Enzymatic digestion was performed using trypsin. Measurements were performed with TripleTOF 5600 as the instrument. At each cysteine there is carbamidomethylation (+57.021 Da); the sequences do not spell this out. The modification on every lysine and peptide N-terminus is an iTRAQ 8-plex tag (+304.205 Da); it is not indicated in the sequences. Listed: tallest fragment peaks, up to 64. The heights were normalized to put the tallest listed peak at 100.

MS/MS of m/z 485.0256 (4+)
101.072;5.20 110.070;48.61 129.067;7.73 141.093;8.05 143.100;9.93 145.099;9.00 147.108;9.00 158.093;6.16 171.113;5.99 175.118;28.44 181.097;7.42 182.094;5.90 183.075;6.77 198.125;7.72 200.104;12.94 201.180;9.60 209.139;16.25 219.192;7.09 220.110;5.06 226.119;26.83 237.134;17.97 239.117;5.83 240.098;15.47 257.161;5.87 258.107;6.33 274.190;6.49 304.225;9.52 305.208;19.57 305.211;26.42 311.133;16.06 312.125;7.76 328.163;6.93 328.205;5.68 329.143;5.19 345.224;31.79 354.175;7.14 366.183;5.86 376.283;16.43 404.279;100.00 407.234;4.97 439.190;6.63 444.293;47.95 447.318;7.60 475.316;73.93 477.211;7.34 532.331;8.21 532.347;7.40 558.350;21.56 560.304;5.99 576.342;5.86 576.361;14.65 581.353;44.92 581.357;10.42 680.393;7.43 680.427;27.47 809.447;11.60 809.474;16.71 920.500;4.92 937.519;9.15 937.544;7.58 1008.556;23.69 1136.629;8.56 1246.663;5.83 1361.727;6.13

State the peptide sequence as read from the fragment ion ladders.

Precursor neutral mass is 1936.073 Da (m/z 485.0256, charge state 4+).

y ladder (C-terminus first), start = water + proton (19.018):
y1 175.118: +156.100 = R
y2 274.190: +99.072 = V
y3 345.224: +71.034 = A
y4 444.293: +99.069 = V
y5 581.353: +137.060 = H
y6 680.427: +99.074 = V
y7 809.474: +129.047 = E
y8 937.519: +128.045 = Q
y9 1008.556: +71.037 = A
y10 1136.629: +128.073 = Q
y12 1361.727: +225.098 = perhaps P + Q (order unknown)
Delta (MH+ - last y): 575.35 = a stretch of undetermined residues

b ladder, starting at 1.007 for a proton, read from the N-terminus:
b1 404.279: +403.272 = V with the terminal +304.21
b2 475.316: +71.037 = A
b3 576.361: +101.045 = T

These steps get as far as VAT[gap 225.098]QAQEVHVAVR, leaving the gaps open.

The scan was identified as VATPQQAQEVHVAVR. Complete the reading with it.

The gap of 225.098 is PQ, calculated 225.111.
Peptide mass: 1936.080 Da (calculated).

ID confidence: 0.99
Peak labels: 101.072 is immonium Q | 110.070 is immonium H | 158.093 is y1-NH3 | 171.113 is internal VA | 175.118 is y1 | 198.125 is internal PQ-CO | 200.104 is internal QA | 209.139 is internal VH-CO | 226.119 is internal PQ | 237.134 is internal VH | 240.098 is internal QE-H2O | 257.161 is y2-NH3 | 258.107 is internal QE | 274.190 is y2 | 305.211 is whole tag | 311.133 is internal AQE-H2O | 328.163 is internal QQA | 329.143 is internal AQE | 345.224 is y3 | 354.175 is internal PQQ | 376.283 is a1 | 404.279 is b1 | 444.293 is y4 | 447.318 is a2 | 475.316 is b2 | 558.350 is b3-H2O | 560.304 is y10-NH3++ | 576.361 is b3 | 581.353 is y5 | 680.427 is y6 | 809.474 is y7 | 920.500 is y8-NH3 | 937.519 is y8 | 1008.556 is y9 | 1136.629 is y10 | 1246.663 is y11-H2O | 1361.727 is y12